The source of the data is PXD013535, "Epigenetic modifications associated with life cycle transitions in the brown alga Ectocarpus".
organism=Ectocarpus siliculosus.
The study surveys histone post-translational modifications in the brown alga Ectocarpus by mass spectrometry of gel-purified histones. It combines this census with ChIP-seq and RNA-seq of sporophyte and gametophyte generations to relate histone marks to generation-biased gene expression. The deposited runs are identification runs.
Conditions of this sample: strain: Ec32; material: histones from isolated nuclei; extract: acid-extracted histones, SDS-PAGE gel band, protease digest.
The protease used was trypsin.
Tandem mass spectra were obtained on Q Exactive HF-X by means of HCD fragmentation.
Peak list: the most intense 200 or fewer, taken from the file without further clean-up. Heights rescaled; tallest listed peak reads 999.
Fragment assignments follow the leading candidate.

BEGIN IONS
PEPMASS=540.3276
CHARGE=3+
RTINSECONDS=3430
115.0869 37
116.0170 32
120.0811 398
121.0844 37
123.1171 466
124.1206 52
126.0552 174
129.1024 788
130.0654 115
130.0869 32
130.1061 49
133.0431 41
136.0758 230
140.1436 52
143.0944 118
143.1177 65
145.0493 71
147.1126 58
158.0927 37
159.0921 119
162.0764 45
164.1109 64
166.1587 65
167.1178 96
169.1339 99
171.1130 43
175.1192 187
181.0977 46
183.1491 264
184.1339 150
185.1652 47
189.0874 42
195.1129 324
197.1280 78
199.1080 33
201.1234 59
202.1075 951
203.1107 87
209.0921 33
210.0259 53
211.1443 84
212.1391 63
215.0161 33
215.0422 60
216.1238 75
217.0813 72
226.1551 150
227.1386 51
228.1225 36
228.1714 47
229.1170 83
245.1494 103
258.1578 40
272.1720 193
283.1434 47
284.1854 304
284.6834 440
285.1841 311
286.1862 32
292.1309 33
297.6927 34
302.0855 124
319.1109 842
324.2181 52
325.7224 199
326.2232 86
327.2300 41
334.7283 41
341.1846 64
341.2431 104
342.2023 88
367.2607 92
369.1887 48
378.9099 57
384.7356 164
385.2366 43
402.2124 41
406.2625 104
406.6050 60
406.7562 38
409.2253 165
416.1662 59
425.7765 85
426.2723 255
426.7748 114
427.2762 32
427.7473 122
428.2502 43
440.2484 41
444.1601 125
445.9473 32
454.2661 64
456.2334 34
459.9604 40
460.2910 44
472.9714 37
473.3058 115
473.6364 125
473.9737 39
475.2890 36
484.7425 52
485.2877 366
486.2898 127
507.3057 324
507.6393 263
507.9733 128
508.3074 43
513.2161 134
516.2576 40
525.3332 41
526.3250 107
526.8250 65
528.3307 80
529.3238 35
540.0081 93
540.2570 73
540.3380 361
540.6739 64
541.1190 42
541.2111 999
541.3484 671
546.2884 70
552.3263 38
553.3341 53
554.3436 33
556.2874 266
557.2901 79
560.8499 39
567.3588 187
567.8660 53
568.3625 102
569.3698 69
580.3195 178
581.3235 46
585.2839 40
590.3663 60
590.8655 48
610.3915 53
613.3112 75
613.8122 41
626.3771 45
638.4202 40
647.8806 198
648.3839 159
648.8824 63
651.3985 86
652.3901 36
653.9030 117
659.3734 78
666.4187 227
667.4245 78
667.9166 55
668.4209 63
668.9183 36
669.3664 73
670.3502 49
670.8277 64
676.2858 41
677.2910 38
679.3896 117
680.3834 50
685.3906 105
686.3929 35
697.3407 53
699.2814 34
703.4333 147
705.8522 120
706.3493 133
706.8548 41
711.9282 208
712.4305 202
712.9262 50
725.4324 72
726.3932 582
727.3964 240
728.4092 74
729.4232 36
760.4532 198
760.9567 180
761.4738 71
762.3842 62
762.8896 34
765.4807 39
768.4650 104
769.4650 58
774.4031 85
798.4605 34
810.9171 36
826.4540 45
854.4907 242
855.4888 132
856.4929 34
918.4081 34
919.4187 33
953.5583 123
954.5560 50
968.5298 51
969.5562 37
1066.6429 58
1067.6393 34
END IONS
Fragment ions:
y1 +R: 175.12
y4 +FYA: 556.29
y5 +I: 669.37
y6 +G: 726.39
y7 +K: 854.49
y7²⁺: 427.75
y8 +V: 953.56
y9 +L: 1066.64
y10²⁺ +I: 590.37
y11²⁺ +D: 647.88
y12²⁺ +K: 711.93
y13²⁺ +P: 760.45
y13³⁺: 507.31
b2 +VP: 197.13
b4 +KD: 440.25
b5 +I: 553.33
b6 +L: 666.42
b7 +V: 765.48
y1-NH3: 158.09
a2: 169.13
a6: 638.42
int(PKD): 341.18
int(DIL): 342.20
int(PKDI): 454.27
imm(F): 120.08
imm(Y): 136.08
imm(F) isotope: 121.08
y7²⁺ isotope: 428.25
y13³⁺ isotope: 507.64
y13³⁺ 2nd isotope: 507.97
y13³⁺ 3rd isotope: 508.31
y4 isotope: 557.29
y10²⁺ isotope: 590.87
y11²⁺ isotope: 648.38
y11²⁺ 2nd isotope: 648.88
b6 isotope: 667.42
y12²⁺ isotope: 712.43
y12²⁺ 2nd isotope: 712.93
y6 isotope: 727.40
y13²⁺ isotope: 760.96
y7 isotope: 855.49
y7 2nd isotope: 856.49
y8 isotope: 954.56
y9 isotope: 1067.64
First choice: VPKDILVKGIFYAR
P(correct): 99%
Close rivals: none found
Elemental formula: C78H127N19O18
Calculated monoisotopic mass: 1617.9606 Da
Precursor error: +0.2 ppm
Explained intensity: 26%
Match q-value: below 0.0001
From protein: Manganese stabilising protein (PsbO, D8LG03)
Taxon: Ectocarpus siliculosus
Observed mass: 1617.961 Da
Residues whose order the peaks leave open: F11-A13
Likely co-fragmented peptide: RTPPAGVFYQGWSATPIANGSLGHDIHHPR [z=6] - b2 258.16, y2 272.17, y4 546.29, b6 580.32, y5 659.37, b7 679.39, y6 774.40, b8 826.45